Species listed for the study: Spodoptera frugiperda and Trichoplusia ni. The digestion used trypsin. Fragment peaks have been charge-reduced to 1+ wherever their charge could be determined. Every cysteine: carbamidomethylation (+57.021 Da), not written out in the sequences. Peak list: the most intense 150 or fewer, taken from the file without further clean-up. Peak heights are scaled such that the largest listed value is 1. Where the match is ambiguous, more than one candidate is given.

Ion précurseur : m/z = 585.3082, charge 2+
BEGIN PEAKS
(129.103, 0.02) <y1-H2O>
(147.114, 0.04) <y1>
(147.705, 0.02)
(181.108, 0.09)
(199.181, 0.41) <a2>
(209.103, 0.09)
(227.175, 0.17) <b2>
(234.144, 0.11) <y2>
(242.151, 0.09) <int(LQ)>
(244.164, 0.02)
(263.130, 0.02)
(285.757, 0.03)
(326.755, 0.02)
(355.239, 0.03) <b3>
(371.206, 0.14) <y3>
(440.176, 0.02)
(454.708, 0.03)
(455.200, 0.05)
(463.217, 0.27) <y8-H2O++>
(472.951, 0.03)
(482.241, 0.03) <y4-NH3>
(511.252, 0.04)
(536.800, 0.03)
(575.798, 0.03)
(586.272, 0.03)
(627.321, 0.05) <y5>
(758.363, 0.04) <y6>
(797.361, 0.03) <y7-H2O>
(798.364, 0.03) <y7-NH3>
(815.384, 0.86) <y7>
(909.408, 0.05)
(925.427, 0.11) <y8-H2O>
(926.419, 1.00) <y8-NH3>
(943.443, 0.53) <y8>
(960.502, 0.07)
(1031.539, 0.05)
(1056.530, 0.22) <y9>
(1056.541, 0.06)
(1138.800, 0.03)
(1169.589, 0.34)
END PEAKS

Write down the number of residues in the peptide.
The peptide is 10 residues long.

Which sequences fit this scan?
ILQGMQQHSK (99%)